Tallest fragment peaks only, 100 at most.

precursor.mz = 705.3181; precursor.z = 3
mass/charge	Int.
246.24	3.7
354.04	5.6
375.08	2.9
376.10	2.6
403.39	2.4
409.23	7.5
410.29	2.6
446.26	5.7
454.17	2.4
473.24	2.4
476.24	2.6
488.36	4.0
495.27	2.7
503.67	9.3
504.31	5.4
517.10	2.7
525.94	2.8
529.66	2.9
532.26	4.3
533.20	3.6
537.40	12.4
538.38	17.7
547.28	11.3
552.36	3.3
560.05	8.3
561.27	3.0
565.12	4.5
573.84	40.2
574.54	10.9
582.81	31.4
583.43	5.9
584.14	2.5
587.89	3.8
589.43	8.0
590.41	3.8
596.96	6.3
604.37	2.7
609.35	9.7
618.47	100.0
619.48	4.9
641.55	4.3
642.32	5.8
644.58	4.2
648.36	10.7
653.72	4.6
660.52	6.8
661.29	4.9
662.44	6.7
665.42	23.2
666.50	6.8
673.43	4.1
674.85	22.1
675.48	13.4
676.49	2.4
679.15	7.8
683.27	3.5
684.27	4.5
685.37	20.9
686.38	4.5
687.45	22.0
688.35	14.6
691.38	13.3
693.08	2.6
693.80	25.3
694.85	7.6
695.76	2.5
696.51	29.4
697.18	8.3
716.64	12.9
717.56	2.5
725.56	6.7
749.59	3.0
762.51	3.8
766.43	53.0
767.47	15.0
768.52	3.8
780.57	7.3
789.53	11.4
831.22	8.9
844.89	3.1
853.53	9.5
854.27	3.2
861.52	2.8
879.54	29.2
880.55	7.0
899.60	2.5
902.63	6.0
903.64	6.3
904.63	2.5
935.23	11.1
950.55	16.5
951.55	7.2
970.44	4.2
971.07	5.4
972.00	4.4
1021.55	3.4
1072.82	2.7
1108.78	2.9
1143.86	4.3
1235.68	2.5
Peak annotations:
m/z 246.24: y2
m/z 409.23: y3
m/z 537.40: y4
m/z 665.42: y5
m/z 766.43: y6
m/z 879.54: y7
m/z 950.55: y8
m/z 1021.55: y9
m/z 831.22: y16^2
m/z 899.60: y17^2
m/z 454.17: b4
m/z 503.67: b10^2
m/z 547.28: b11^2
m/z 582.81: b12^2
m/z 1235.68: b13
m/z 618.47: b13^2
m/z 674.85: b14^2
m/z 789.53: b16^2
m/z 853.53: b17^2
m/z 935.23: b18^2
m/z 970.44: b19^2
m/z 861.52: y7-H2O
m/z 538.38: b11-H2O^2
m/z 573.84: b12-H2O^2
m/z 609.35: b13-H2O^2
m/z 716.64: b15-H2O^2
m/z 648.36: y5-NH3 or y19^3
m/z 410.29: y3+i
m/z 666.50: y5+i
m/z 767.47: y6+i
m/z 880.55: y7+i
m/z 951.55: y8+i
Suggested sequence: [Carbamyl]-ESGHGGGHEDSAALTQQYAR
Certainty: probable
Molecular formula: C85H128N30O34 | Monoisotopic mass: 2112.9209 Da | Organism: Acidithiobacillus caldus | Neutral mass: 2112.932 Da

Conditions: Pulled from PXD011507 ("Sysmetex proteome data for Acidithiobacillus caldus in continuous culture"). This sample is of Acidithiobacillus caldus origin. Experimental condition: strain: DSM 8584; genome: GCF_000175575.2; setting: axenic continuous culture, 38 °C; medium: Mackintosh basal salt medium with 5 mM potassium tetrathionate, pH 2.0. Enzyme used for proteolysis: trypsin. Fragmentation by CID; spectra measured on LTQ Orbitrap Elite. Fragment masses are of low resolution, good to about 0.5 m/z.